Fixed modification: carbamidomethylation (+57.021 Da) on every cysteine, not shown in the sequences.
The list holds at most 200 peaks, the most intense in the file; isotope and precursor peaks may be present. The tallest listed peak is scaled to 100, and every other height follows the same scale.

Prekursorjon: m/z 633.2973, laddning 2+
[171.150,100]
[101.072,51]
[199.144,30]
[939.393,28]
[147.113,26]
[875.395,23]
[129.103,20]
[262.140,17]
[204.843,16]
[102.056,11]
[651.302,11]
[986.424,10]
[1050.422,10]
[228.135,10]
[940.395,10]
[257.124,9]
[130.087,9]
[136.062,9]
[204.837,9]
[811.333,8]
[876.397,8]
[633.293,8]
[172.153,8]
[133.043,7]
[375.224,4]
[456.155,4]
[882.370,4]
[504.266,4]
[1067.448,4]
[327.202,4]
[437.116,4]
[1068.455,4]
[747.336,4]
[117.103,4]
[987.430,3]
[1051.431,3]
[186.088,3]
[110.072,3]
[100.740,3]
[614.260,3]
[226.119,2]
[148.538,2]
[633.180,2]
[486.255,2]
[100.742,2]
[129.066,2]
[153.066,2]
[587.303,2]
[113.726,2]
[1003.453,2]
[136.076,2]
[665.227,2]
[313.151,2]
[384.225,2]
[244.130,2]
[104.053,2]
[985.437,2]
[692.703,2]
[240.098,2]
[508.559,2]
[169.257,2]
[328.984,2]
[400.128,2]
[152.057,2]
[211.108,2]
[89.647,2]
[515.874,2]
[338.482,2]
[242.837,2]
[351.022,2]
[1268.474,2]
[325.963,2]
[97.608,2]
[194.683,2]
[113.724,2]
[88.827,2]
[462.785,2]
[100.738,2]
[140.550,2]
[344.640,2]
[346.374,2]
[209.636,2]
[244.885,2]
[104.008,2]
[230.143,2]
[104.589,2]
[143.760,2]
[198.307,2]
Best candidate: VVQGACM[Oxidation]ELDK (almost certain)
Monoisotopic mass: 1264.5792 Da; Matched intensity: 76%; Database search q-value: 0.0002; Neutral mass: 1264.580 Da; Residues the ladder does not order: none
Interpreted peaks: 147.113 -> y1; 262.140 -> y2; 375.224 -> y3; 504.266 -> y4; 651.302 -> y5; 811.333 -> y6; 882.370 -> y7; 939.393 -> y8; 1067.448 -> y9; 199.144 -> b2; 327.202 -> b3; 384.225 -> b4; 129.103 -> y1-H2O; 130.087 -> y1-NH3; 244.130 -> y2-H2O; 486.255 -> y4-H2O; 587.303 -> y5-CH4SO; 747.336 -> y6-CH4SO; 875.395 -> y8-CH4SO; 1003.453 -> y9-CH4SO; 1050.422 -> y9-NH3; 171.150 -> a2; 633.293 -> prec^2; 129.066 -> int. GA; 186.088 -> int. QG; 228.135 -> int. VQ; 257.124 -> int. QGA; 437.116 -> int. CM[Oxidation]E; 101.072 -> immonium Q; 102.056 -> immonium E; 104.053 -> immonium M; 133.043 -> immonium C(cam); 172.153 -> a2 13C; 876.397 -> y8-CH4SO 13C; 940.395 -> y8 13C; 1051.431 -> y9-NH3 13C; 1068.455 -> y9 13C

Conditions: Peptides were generated by digestion with trypsin. The mass spectrometer was Q Exactive.